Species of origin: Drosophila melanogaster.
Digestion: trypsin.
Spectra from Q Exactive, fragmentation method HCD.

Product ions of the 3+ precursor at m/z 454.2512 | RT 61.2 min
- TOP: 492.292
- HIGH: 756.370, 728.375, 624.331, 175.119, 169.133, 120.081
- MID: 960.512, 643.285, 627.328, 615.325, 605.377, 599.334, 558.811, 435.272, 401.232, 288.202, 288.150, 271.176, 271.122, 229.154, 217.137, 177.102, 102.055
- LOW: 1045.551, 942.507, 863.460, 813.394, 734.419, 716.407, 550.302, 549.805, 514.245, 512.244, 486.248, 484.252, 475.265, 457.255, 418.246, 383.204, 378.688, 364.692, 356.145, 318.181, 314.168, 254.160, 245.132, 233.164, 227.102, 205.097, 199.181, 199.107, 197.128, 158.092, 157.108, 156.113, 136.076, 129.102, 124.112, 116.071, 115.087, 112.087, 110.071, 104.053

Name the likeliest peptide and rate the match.
LMRPEELGFLR 99%

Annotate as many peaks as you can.
492.292 y4
624.331 y10^2+
756.370 b6
175.119 y1
120.081 Imm-F
728.375 a6
627.328 b5
605.377 y5
960.512 y8
558.811 y9^2+
288.202 y2
271.176 y2-17
217.137 a2
435.272 y3
615.325 y10-18^2+
401.232 b3
177.102 internal-GF-28
102.055 Imm-E
288.150 internal-MR
599.334 a5
550.302 y9-17^2+
112.087 Imm-R-17
158.092 y1-17
734.419 y6
205.097 internal-GF
475.265 y4-17
356.145 internal-PEE
514.245 internal-MRPE
512.244 internal-RPEE
716.407 y6-18
104.053 Imm-M
227.102 internal-PE
254.160 internal-RP
318.181 internal-LGF
157.108 y1-18
199.107 internal-PE-28
378.688 b6^2+
245.132 b2
549.805 y9-18^2+
942.507 y8-18
314.168 b5^2+
418.246 y3-17
383.204 internal-RPE
863.460 y7

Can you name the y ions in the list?
y1, y2, y3, y4, y5, y6, y7, y8, y9 and y10.

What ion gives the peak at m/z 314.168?
The peak at m/z 314.168 is b5^2+: the first 5 residues (LMRPE), charge 2+.

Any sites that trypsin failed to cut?
Zero.